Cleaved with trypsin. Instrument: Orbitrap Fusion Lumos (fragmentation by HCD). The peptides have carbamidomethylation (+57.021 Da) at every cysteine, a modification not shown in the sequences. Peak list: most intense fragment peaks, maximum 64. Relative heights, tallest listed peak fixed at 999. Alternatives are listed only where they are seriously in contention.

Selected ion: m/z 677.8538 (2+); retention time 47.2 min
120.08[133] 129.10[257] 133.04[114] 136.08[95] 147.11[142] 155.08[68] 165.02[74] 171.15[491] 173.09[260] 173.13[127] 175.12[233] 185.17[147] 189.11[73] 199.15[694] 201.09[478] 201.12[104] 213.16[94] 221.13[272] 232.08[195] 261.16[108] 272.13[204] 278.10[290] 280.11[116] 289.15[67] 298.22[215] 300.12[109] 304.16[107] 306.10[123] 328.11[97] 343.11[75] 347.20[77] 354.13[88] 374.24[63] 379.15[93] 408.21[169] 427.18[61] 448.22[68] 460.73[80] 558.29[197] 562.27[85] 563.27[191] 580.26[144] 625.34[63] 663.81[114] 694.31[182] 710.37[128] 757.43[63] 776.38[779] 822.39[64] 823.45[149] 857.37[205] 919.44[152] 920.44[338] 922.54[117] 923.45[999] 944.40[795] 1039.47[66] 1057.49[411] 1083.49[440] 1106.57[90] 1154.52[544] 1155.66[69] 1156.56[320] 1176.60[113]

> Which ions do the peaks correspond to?
147.11 = y1 | 408.21 = y4 | 580.26 = y6 | 694.31 = y7 | 857.37 = y8 | 944.40 = y9 | 1057.49 = y10 | 1156.56 = y11 | 199.15 = b2 | 298.22 = b3 | 129.10 = y1-H2O | 1039.47 = y10-H2O | 757.43 = b7-H2O | 171.15 = a2 | 136.08 = Imm-Y

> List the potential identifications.
VVVLSYNGDSSSK
Chance of being right: 99%

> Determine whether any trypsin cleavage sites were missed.
No missed sites.